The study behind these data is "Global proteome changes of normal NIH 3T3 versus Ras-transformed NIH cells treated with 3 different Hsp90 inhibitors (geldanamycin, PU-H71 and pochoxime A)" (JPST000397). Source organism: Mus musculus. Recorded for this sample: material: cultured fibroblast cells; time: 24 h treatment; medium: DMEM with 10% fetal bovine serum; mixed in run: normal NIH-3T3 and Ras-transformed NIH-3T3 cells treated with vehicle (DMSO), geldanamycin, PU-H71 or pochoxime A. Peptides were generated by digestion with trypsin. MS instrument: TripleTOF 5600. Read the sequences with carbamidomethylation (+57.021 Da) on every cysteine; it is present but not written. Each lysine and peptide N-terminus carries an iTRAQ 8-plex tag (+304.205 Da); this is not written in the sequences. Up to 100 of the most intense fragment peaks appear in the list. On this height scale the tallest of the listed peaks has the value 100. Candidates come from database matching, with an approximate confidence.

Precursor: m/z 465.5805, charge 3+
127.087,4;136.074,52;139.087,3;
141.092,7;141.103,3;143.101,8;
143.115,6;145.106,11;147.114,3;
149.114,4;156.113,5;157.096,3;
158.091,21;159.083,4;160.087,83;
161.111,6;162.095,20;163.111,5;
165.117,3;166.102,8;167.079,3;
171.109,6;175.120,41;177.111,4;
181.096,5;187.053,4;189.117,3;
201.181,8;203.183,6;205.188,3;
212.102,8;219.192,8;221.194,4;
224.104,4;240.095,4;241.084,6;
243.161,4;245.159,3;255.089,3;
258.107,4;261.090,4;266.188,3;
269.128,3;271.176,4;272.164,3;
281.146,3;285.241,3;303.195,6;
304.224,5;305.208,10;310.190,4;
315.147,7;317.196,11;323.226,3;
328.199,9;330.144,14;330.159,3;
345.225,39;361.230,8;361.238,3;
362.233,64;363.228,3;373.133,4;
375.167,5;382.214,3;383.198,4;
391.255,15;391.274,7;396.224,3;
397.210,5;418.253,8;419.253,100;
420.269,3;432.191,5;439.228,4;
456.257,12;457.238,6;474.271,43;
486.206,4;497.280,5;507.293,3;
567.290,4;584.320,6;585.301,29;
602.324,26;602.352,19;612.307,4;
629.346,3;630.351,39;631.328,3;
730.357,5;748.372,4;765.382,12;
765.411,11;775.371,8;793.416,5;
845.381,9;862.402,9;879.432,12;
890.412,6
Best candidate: GGPNYQEGLR, 99%
Modifications: only the fixed ones
Elemental formula: C53[13C]7H95N18[15N]O19
Theoretical neutral mass: 1393.7257 Da
Error: -4.3 ppm
Source protein: ATP-citrate synthase (Acly, Q91V92)
Position in protein: 380-389
Species: Mus musculus
Peaks accounted for: {"y_1": 175.12, "y_3": 345.23, "y_4": 474.27, "y_5": 602.32, "y_6": 765.38, "y_6^2+": 383.20, "y_7": 879.43, "b_1": 362.23, "b_2": 419.25, "b_4": 630.35, "b_5": 793.42, "y_1-NH3": 158.09, "y_2-NH3": 271.18, "y_3-NH3": 328.20, "y_4-H2O": 456.26, "y_4-NH3": 457.24, "y_5-H2O": 584.32, "y_5-NH3": 585.30, "y_6-NH3": 748.37, "y_7-NH3": 862.40, "a_2": 391.26, "a_4": 602.35, "internal PN": 212.10, "internal QE": 258.11, "internal PNY": 375.17, "internal GPNY": 432.19, "Y immonium": 136.07}